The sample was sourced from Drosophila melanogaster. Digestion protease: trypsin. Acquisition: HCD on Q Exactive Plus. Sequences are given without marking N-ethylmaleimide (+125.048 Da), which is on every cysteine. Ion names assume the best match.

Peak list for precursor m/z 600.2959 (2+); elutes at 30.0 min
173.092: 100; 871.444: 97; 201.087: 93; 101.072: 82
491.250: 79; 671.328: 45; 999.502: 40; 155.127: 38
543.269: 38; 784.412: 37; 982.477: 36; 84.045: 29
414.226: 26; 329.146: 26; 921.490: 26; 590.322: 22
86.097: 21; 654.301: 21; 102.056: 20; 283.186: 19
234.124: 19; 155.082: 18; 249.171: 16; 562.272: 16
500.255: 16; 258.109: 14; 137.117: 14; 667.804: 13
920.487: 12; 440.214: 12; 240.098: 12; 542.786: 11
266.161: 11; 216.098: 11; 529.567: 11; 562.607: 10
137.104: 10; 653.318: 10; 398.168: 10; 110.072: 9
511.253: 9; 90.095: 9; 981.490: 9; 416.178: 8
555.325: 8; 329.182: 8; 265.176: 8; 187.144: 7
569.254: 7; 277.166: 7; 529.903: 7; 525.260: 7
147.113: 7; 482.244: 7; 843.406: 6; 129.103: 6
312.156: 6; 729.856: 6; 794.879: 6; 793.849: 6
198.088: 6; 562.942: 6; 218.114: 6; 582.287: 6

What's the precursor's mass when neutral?
Subtract 1.00728 from the m/z and multiply the result by 2: 1198.577 Da.

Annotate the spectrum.
m/z 84.045: immonium E-H2O
m/z 86.097: immonium L/I
m/z 101.072: immonium Q
m/z 102.056: immonium E
m/z 137.117: y1-H2O
m/z 155.127: y1
m/z 173.092: a2
m/z 198.088: internal QS-H2O
m/z 201.087: b2
m/z 216.098: internal QS
m/z 240.098: internal EQ-H2O
m/z 258.109: internal EQ
m/z 265.176: y2-H2O
m/z 266.161: y2-NH3
m/z 283.186: y2
m/z 329.146: b3
m/z 329.182: internal QSL
m/z 398.168: b4-H2O
m/z 414.226: y3
m/z 416.178: b4
m/z 491.250: y8-H2O++
m/z 500.255: y8++
m/z 511.253: b5-H2O
m/z 525.260: y4-H2O
m/z 543.269: y4
m/z 653.318: y5-H2O
m/z 654.301: y5-NH3
m/z 671.328: y5
m/z 784.412: y6
m/z 871.444: y7
m/z 981.490: y8-H2O
m/z 982.477: y8-NH3
m/z 999.502: y8

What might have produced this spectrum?
AEQSLQEMQK(+8)
Confidence: 99%
Runners-up: none

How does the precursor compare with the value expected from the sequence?
Taking 600.2944 as the calculated m/z, the error equals +2.4 ppm.

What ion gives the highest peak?
mz=173.092; ion=a2; description=the first 2 residues (AE), charge 1+, minus CO

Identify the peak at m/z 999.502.
Peak m/z 999.502 -> y8: the last 8 residues (QSLQEMQK), charge 1+.

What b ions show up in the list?
b2, b3 and b4.